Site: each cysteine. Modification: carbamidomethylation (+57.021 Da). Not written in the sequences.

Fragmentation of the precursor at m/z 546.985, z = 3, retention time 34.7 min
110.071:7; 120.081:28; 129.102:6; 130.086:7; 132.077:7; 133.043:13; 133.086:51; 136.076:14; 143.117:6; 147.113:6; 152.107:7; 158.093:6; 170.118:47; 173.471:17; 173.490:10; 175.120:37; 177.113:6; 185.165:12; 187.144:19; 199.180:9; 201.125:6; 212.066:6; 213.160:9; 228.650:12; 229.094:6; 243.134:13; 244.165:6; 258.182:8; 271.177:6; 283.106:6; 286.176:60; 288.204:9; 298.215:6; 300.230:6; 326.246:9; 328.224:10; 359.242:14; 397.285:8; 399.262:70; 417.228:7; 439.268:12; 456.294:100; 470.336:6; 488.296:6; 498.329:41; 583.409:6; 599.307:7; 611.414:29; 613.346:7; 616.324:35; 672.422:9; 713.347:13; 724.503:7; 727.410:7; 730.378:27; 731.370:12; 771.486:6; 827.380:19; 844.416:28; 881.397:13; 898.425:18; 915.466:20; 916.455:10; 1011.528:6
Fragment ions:
m/z 133.043: imm(C(cam))
m/z 158.093: y1-NH3
m/z 175.120: y1
m/z 185.165: int. LV-CO
m/z 213.160: int. LV
m/z 228.650: y4^2
m/z 229.094: int. NN
m/z 258.182: a2
m/z 271.177: y2-NH3
m/z 286.176: b2
m/z 288.204: y2
m/z 298.215: int. ILA
m/z 300.230: int. K(hib)L-CO
m/z 326.246: int. LVI
m/z 328.224: int. K(hib)L
m/z 359.242: y3
m/z 397.285: int. VILA
m/z 399.262: b3
m/z 439.268: y4-NH3
m/z 456.294: y4
m/z 470.336: a4
m/z 498.329: b4
m/z 611.414: b5
m/z 616.324: y5
m/z 713.347: y6-NH3
m/z 724.503: b6
m/z 730.378: y6
m/z 827.380: y7-NH3
m/z 844.416: y7
m/z 898.425: y8-NH3
Best candidate: AK(hib)LVILANNCPALR
Est. probability: 90%
Mods: hydroxyisobutyrylation on K2
Theoretical neutral mass: 1637.9287 Da
Matched intensity: 61%
Bond coverage: 12 of 13
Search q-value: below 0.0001
Source protein: Large ribosomal subunit protein eL30 (Rpl30, P62889)
Protein's organism: Mus musculus
Neutral mass: 1637.933 Da
Order taken from the database: A1-K2

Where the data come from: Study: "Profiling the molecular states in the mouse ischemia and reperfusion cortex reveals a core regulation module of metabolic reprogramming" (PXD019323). Sample species: Mus musculus. The digesting enzyme was trypsin. MS2 spectra: HCD, acquired on Q Exactive Plus.